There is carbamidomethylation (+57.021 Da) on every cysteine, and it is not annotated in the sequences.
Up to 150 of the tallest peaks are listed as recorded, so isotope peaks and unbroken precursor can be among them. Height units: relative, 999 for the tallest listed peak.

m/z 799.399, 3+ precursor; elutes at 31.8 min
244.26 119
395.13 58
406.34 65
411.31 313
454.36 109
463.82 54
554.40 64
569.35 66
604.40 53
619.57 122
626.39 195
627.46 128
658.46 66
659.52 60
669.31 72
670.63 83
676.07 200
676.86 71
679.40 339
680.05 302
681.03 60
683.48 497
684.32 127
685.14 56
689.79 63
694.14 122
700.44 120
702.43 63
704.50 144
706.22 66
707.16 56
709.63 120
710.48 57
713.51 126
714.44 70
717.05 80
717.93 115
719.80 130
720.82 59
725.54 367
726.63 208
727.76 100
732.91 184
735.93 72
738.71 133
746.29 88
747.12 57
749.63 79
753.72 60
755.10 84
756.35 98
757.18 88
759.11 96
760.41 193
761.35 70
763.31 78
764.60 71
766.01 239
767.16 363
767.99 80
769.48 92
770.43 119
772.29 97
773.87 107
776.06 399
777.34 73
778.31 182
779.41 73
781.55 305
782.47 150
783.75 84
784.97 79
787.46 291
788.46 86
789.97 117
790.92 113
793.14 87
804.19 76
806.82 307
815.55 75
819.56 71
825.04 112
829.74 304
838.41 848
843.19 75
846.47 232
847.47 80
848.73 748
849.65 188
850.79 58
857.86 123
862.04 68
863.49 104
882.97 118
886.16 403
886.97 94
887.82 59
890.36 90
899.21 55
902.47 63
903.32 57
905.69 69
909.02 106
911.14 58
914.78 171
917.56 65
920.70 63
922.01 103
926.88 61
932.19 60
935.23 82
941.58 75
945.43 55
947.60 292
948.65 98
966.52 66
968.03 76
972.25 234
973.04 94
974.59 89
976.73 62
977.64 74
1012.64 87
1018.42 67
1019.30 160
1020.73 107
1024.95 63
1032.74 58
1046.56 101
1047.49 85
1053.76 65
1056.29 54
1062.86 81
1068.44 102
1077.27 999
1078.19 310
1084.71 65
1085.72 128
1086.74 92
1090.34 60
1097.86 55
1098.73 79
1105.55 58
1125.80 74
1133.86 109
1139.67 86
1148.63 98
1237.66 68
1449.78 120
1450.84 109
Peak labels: y2 at 244.26, y4 at 454.36, y5 at 569.35, y6 at 626.39, y7 at 683.48, y8 at 846.47, y9 at 947.60, y10 at 1046.56, y13++ at 694.14, b8 at 863.49, b11 at 1237.66, b11++ at 619.57, b12++ at 676.07, b13 at 1449.78, b13++ at 725.54, b14++ at 776.06, b16++ at 886.16, b17++ at 914.78, b18++ at 972.25, b19++ at 1020.73, b20++ at 1077.27, b15-H2O++ at 848.73, b14-H2O++ or y14++ at 767.16, y7 iso1 at 684.32, y8 iso1 at 847.47, y9 iso1 at 948.65, b13 iso1 at 1450.84
Best candidate: YTPTQQGSM[Oxidation]QVLVTYGGDPIPK
Conf.: 90%
Calculated mass: 2395.1730 Da; Share of listed intensity explained: 33%; Bonds covered: 12 of 21; Precursor neutral mass: 2395.175 Da

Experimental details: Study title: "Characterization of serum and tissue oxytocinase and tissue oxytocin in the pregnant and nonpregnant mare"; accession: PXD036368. The sample material stems from Equus caballus. The enzyme used for digestion was trypsin. Instrument: Orbitrap Fusion. The fragment scans are low resolution (about ±0.5 m/z).